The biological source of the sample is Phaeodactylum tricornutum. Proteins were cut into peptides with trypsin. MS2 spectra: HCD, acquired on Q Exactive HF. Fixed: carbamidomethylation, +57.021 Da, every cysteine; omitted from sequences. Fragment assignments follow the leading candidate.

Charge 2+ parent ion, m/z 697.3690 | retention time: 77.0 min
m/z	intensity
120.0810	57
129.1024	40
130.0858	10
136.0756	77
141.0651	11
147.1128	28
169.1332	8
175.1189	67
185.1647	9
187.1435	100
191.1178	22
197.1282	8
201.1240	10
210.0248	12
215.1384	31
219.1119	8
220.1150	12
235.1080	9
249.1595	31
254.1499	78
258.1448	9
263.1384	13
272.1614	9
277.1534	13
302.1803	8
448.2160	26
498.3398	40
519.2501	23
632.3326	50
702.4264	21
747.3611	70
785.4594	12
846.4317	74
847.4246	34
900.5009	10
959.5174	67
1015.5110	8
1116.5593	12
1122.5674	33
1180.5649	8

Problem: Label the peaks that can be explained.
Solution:
136.08: imm. Y
141.07: b2-H2O
175.12: y1
187.14: int TL-CO
197.13: int TL-H2O
215.14: int TL
249.16: int LY-CO
254.15: b3-H2O
272.16: b3
277.15: int LY
448.22: y4
519.25: y5
632.33: y6
747.36: y7
846.43: y8
959.52: y9
1122.57: y10

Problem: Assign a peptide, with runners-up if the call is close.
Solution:
1) GTLYLVDLAGSER (99%)

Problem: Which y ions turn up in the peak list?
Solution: y1, y4, y5, y6, y7, y8, y9 and y10.